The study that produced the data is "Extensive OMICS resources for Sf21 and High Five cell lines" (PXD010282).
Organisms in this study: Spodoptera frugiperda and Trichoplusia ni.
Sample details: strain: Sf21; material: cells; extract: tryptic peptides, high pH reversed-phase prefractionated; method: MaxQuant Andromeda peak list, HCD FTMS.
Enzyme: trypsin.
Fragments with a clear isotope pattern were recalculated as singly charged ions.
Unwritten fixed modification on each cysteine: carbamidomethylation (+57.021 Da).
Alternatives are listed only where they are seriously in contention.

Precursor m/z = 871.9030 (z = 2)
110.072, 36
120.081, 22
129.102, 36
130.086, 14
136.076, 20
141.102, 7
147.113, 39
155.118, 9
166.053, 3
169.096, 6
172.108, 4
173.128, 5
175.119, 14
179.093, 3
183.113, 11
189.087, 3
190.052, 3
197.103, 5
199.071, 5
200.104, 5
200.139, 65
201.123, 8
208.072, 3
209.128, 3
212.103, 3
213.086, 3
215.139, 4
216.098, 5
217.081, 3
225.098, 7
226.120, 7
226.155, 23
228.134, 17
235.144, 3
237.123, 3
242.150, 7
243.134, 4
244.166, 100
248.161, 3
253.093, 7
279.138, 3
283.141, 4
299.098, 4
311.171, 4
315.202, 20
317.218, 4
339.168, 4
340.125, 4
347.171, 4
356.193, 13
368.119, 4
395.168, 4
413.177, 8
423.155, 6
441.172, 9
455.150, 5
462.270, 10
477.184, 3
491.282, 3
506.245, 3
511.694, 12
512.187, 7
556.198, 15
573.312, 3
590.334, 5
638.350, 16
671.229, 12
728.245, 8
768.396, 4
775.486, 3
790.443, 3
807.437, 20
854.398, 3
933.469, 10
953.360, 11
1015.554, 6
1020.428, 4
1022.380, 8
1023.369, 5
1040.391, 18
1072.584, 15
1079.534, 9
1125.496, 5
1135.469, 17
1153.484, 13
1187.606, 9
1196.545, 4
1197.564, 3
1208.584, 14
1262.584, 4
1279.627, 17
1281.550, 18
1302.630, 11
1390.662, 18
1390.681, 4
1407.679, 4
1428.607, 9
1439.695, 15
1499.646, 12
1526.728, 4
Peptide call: DTSHDDGPQSLQFAPK (very strong)
Molecular formula: C74H111N21O28 | Mass error: +0.4 ppm | Cleavages seen: 13 of 15 | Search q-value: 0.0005 | Measured neutral mass: 1741.791 Da
Labelled peaks: 147.113 y1; 244.166 y2; 315.202 y3; 462.270 y4; 590.334 y5; 790.443 y7; 1015.554 y9; 1072.584 y10; 1187.606 y11; 1302.630 y12; 1439.695 y13; 1526.728 y14; 217.081 b2; 441.172 b4; 556.198 b5; 671.229 b6; 728.245 b7; 953.360 b9; 477.184 b9^2; 1040.391 b10; 1153.484 b11; 1281.550 b12; 1428.607 b13; 1499.646 b14; 129.102 y1-18; 130.086 y1-17; 226.155 y2-18; 573.312 y5-17; 199.071 b2-18; 423.155 b4-18; 1022.380 b10-18; 1023.369 b10-17; 511.694 b10-18^2; 512.187 b10-17^2; 1135.469 b11-18; 189.087 a2; 413.177 a4; 141.102 int(AP-28); 169.096 int(AP); 173.128 int(SL-28); 183.113 int(SL-18); 197.103 int(SH-28); 201.123 int(SL); 216.098 int(QS); 225.098 int(SH); 226.120 int(PQ); 242.150 int(LQ); 253.093 int(HD); 283.141 int(GPQ); 340.125 int(SHD); 347.171 int(QFA); 368.119 int(HDD); 455.150 int(SHDD); 110.072 immonium H; 120.081 immonium F